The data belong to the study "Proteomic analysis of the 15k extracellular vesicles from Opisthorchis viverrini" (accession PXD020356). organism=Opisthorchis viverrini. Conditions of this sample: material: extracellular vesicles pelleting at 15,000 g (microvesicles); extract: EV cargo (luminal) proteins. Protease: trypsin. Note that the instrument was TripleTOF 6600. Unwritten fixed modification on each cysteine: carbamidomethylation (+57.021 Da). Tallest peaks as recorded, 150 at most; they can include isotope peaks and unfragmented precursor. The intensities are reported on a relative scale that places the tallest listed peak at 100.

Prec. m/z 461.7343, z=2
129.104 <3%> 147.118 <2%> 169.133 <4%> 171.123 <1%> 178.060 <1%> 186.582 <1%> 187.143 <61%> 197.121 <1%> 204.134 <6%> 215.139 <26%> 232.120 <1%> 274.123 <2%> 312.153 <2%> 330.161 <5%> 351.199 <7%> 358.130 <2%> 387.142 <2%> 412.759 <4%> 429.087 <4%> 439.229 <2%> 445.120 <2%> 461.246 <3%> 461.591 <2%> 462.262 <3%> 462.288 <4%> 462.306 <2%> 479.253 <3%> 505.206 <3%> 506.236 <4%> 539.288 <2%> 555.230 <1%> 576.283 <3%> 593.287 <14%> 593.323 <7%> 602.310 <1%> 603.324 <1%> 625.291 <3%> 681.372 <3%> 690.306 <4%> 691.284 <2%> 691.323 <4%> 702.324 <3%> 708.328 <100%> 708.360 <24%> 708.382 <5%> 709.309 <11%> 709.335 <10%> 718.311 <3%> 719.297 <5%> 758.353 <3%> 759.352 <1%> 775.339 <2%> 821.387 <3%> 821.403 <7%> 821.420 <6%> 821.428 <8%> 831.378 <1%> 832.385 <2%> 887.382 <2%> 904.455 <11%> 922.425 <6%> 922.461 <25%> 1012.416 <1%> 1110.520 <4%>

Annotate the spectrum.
[(204.134, "y2 +GK"), (351.199, "y3 +F"), (479.253, "y4 +Q"), (708.328, "y6 +DN"), (821.420, "y7 +L"), (215.139, "b2 +TL"), (330.161, "b3 +D"), (461.246, "y4-H2O"), (576.283, "y5-NH3"), (690.306, "y6-H2O"), (312.153, "b3-H2O"), (555.230, "b5-NH3"), (758.353, "b7-H2O"), (187.143, "a2"), (922.461, "prec"), (759.352, "b7-H2O iso1")]

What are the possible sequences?
TLDNQFGK
Est. probability: 0.99

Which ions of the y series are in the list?
y2, y3, y4, y6 and y7.

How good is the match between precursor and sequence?
The error is -1.7 ppm, given a calculated m/z of 461.7351.